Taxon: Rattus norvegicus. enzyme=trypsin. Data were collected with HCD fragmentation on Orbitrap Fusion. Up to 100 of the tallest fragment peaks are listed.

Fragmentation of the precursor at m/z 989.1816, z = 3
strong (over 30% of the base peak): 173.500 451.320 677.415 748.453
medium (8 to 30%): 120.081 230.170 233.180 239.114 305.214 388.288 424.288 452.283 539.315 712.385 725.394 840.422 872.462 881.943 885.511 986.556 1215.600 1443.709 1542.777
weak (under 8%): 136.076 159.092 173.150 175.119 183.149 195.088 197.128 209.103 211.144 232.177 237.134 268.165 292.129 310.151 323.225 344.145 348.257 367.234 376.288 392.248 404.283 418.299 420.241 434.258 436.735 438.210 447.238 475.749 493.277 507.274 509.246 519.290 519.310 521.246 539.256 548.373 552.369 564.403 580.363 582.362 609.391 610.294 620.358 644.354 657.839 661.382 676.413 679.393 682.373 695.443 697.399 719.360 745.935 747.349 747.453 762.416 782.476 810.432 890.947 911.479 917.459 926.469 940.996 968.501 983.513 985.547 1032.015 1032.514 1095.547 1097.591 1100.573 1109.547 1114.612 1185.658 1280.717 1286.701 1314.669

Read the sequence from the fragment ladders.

For the precursor at m/z 989.1816 in charge state 3+, the neutral mass is 2964.523 Da.

y series, reading in from the C-terminus, initial value water plus a proton (19.018):
y1 451.320: +432.302 = K(+304.21)
y2 580.363: +129.043 = E
y3 677.415: +97.052 = P
y4 748.453: +71.038 = A
y5 885.511: +137.058 = H
y6 986.556: +101.045 = T
y7 1114.612: +128.056 = Q
y8 1185.658: +71.046 = A
y9 1286.701: +101.043 = T
From the final y ion to the full peptide (MH+): 1678.83 = an open gap

b series | from N-terminus | start H+ (1.007):
b1 452.283: +451.276 = F with the terminal +304.21
b2 539.315: +87.032 = S
b3 725.394: +186.079 = W
b4 872.462: +147.068 = F
b5 985.547: +113.085 = L/I
b6 1100.573: +115.026 = D
b7 1215.600: +115.027 = D
b8 1314.669: +99.069 = V
b9 1443.709: +129.040 = E
b10 1542.777: +99.068 = V

The complement of y 1286.701 lies 137.06 from b 1542.777: H

With a calculated mass of 2964.527 Da, (tmtpro)-FSWFIDDVEVHTAQTHAPEK(tmtpro) is the matched peptide. The masses do not tell L from I, so that choice is not read from the ladders.

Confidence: 0.99
Fragment annotation: 451.320 is y1; 580.363 is y2; 677.415 is y3; 748.453 is y4; 885.511 is y5; 986.556 is y6; 1114.612 is y7; 1185.658 is y8; 1286.701 is y9; 712.385 is y10(2+); 452.283 is b1; 539.315 is b2; 725.394 is b3; 872.462 is b4; 985.547 is b5; 1100.573 is b6; 1215.600 is b7; 1314.669 is b8; 1443.709 is b9; 1542.777 is b10; 840.422 is b11(2+); 890.947 is b12(2+); 926.469 is b13(2+); 1109.547 is b16(2+); 434.258 is y5-H2O(2+); 1097.591 is y7-NH3; 881.943 is b12-H2O(2+); 917.459 is b13-H2O(2+); 1032.015 is b15-H2O(2+); 1032.514 is b15-NH3(2+); 424.288 is a1; 697.399 is a3; 983.513 is precursor-NH3(3+); 209.103 is internal-HA; 237.134 is internal-VH; 239.114 is internal-HT; 310.151 is internal-HTA; 344.145 is internal-IDD; 438.210 is internal-HTAQ; 447.238 is internal-WFI; 120.081 is imm F; 159.092 is imm W; 305.214 is tag ion